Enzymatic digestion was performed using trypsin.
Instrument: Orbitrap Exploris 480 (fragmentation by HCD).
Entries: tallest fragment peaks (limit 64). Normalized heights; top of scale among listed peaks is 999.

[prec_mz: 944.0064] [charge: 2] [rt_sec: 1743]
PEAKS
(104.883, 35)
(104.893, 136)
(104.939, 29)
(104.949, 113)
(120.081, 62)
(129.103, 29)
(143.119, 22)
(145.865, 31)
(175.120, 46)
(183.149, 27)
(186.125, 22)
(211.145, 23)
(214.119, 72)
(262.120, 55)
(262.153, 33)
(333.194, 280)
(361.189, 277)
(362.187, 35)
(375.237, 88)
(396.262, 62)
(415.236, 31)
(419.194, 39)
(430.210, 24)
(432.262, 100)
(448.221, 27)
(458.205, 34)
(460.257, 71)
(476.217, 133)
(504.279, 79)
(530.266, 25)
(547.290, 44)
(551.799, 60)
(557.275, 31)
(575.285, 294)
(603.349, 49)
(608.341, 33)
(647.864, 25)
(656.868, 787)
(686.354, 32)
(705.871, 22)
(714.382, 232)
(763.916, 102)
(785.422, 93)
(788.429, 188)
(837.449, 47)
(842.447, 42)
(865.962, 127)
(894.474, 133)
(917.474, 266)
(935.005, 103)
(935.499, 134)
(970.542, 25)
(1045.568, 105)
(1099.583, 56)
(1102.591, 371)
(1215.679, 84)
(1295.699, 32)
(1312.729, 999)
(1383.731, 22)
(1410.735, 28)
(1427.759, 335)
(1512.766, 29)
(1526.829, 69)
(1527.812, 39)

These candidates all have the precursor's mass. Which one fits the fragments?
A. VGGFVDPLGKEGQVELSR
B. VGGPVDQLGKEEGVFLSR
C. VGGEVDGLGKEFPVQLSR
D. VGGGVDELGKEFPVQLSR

Answer: A
b and y ions matched in the spectrum: 31 for A, 8 for B, 8 for C and 8 for D.

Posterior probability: 0.99
Identified fragments: 175.120 (y1) | 262.153 (y2) | 375.237 (y3) | 504.279 (y4) | 603.349 (y5) | 788.429 (y7) | 917.474 (y8) | 1045.568 (y9) | 1102.591 (y10) | 551.799 (y10^2) | 1215.679 (y11) | 608.341 (y11^2) | 1312.729 (y12) | 656.868 (y12^2) | 1427.759 (y13) | 714.382 (y13^2) | 1526.829 (y14) | 763.916 (y14^2) | 837.449 (y15^2) | 865.962 (y16^2) | 894.474 (y17^2) | 214.119 (b3) | 361.189 (b4) | 460.257 (b5) | 575.285 (b6) | 785.422 (b8) | 842.447 (b9) | 970.542 (b10) | 1099.583 (b11) | 1383.731 (b14) | 1512.766 (b15) | 1295.699 (y12-NH3) | 647.864 (y12-H2O^2) | 1410.735 (y13-NH3) | 705.871 (y13-NH3^2) | 557.275 (b6-H2O) | 129.103 (a2) | 186.125 (a3) | 333.194 (a4) | 432.262 (a5) | 547.290 (a6) | 935.005 (precursor-H2O^2) | 935.499 (precursor-NH3^2) | 183.149 (internal PL-CO) | 211.145 (internal PL) | 262.120 (internal GGF) | 396.262 (internal PLGK) | 419.194 (internal GFVD) | 120.081 (immonium F)